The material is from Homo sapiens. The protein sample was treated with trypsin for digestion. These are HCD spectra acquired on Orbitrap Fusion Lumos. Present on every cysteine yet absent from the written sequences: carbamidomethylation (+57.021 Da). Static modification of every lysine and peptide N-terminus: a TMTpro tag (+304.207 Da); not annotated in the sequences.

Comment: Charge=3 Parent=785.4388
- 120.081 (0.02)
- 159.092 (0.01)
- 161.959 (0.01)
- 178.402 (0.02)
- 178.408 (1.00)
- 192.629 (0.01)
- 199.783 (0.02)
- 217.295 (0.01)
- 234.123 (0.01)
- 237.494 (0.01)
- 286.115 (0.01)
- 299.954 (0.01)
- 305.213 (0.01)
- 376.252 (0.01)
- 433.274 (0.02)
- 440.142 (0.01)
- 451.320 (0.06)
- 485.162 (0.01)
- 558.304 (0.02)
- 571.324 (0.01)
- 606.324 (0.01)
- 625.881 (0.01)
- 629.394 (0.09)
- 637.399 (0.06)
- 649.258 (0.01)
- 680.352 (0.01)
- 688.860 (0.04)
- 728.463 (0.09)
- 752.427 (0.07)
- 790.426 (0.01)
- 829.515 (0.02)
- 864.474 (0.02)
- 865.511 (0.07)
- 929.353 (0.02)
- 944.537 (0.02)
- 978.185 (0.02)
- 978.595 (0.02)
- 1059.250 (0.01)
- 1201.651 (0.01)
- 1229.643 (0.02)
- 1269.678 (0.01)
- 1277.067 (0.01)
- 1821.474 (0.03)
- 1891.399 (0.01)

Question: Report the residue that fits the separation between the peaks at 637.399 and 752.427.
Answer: The two peaks differ by 115.028; this matches aspartate (D), residue mass 115.027.

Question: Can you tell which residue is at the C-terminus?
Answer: The residue is lysine (K).

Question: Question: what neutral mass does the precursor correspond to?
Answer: Taking the proton mass 1.00728 off the m/z and then multiplying by 3 gives 2353.295 Da.

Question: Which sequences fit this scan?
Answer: AGPVVTDNGNFILDWK
How sure: 99%
Other contenders: nothing close

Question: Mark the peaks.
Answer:
120.081,immonium F
159.092,immonium W
286.115,int. NGN
305.213,tag ion
376.252,b1
433.274,b2
451.320,y1
629.394,b4
637.399,y2
728.463,b5
752.427,y3
829.515,b6
865.511,y4
944.537,b7
978.595,y5
1201.651,a10
1229.643,b10

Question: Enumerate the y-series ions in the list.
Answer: y1, y2, y3, y4 and y5.